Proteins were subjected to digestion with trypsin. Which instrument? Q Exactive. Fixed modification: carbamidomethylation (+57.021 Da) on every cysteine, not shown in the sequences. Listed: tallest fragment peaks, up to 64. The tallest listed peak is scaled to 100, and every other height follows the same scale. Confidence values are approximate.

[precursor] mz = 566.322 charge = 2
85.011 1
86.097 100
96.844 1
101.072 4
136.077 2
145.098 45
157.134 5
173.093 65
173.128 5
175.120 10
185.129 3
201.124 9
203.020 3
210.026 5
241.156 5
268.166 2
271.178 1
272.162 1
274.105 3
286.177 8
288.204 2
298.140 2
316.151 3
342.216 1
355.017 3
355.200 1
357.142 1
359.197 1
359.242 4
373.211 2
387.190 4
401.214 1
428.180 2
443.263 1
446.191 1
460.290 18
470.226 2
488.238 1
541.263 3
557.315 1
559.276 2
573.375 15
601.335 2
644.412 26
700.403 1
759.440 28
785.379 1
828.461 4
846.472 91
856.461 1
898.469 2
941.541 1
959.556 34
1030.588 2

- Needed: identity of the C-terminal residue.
  That is arginine (R).

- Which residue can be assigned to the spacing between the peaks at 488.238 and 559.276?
  Gap of 71.038 observed, consistent with residue mass 71.037 for alanine (A).

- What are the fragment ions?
  * 86.097 = Imm-L/I
* 145.098 = a2
* 157.134 = int AI-CO
* 173.093 = b2
* 173.128 = int IS-CO
* 175.120 = y1
* 185.129 = int AI
* 201.124 = int IS
* 268.166 = b3-H2O
* 271.178 = y2-NH3
* 272.162 = int AIS
* 274.105 = int SDA
* 286.177 = b3
* 288.204 = y2
* 298.140 = int ISD-H2O
* 316.151 = int ISD
* 342.216 = y3-NH3
* 355.200 = b4-H2O
* 359.242 = y3
* 373.211 = b4
* 387.190 = int AISD
* 443.263 = y4-NH3
* 460.290 = y4
* 470.226 = b5-H2O
* 488.238 = b5
* 541.263 = b6-H2O
* 557.315 = precursor-H2O++
* 559.276 = b6
* 573.375 = y5
* 644.412 = y6
* 759.440 = y7
* 828.461 = y8-H2O
* 846.472 = y8
* 941.541 = y9-H2O
* 959.556 = y9
* 1030.588 = y10

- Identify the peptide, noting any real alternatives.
  TAISDAITALR
Confidence: 0.99

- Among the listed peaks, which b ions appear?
  b2, b3, b4, b5 and b6.

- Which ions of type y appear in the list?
  y1, y2, y3, y4, y5, y6, y7, y8, y9 and y10.